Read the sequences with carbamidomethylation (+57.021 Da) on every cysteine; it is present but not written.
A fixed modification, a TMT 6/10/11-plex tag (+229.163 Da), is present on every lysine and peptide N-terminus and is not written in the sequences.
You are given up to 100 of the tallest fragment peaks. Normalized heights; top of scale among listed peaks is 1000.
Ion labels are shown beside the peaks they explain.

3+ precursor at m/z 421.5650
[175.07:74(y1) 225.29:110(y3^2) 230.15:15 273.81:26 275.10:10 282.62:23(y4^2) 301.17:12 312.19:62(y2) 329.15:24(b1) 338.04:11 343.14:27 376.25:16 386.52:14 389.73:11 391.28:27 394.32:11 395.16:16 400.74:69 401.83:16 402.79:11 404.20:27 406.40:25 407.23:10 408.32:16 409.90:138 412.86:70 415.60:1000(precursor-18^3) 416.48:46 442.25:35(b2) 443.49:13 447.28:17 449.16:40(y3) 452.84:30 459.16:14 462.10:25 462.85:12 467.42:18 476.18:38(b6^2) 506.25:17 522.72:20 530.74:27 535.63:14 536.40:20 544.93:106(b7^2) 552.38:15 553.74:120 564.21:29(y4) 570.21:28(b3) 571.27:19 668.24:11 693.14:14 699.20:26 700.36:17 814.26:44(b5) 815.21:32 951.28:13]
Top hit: VLQEDHHR
Confidence in the match: secure, 99%
Modified residues: only the fixed ones; Error: +0.1 ppm; Backbone bonds with an ion: 7 of 7; Protein match: Flagella associated protein (PAPYR_3879, A0ABQ8ULT4); Position in protein: 694-701; Protein's organism: Paratrimastix pyriformis; Peptide ends: one end was not made by the enzyme

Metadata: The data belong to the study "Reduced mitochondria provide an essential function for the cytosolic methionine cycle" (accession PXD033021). The material is from Paratrimastix pyriformis. Sample conditions: material: cells; tmt channels: differential centrifugation subcellular fractions (LOPIT). Enzyme: trypsin. Tandem mass spectra were obtained on Orbitrap Fusion by means of CID fragmentation. MS2 resolution: low (0.5 m/z tolerance).